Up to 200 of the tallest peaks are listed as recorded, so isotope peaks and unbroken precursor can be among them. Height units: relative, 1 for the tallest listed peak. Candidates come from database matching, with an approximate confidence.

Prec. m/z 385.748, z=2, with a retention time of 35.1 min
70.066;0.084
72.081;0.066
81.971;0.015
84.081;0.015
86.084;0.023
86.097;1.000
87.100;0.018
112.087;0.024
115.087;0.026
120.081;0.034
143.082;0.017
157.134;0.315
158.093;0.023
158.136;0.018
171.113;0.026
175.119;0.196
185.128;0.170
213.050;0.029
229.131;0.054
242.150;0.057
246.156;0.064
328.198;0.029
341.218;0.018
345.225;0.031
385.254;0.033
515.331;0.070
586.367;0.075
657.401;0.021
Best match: IAAGLVAR, moderate, 75%; LAAGLVAR, very weak, 20%
Precursor neutral mass: 769.481 Da
Fragment matches, assuming the first:
y1	175.119
y2	246.156
y3	345.225
y5	515.331
y6	586.367
y7	657.401
b2	185.128
y1-NH3	158.093
y2-NH3	229.131
y3-NH3	328.198
a2	157.134
internal AA-CO	115.087
internal AA	143.082
internal GL	171.113
internal AGL	242.150
internal AGLV	341.218
immonium V	72.081
immonium L/I	86.097
immonium R-NH3	112.087
immonium L/I 13C	87.100
a2 13C	158.136

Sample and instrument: Derived from Microbacterium sp. LEw-1055. The sample: strain: Viu22. Peptides were generated by digestion with trypsin. Instrument used: Q Exactive HF.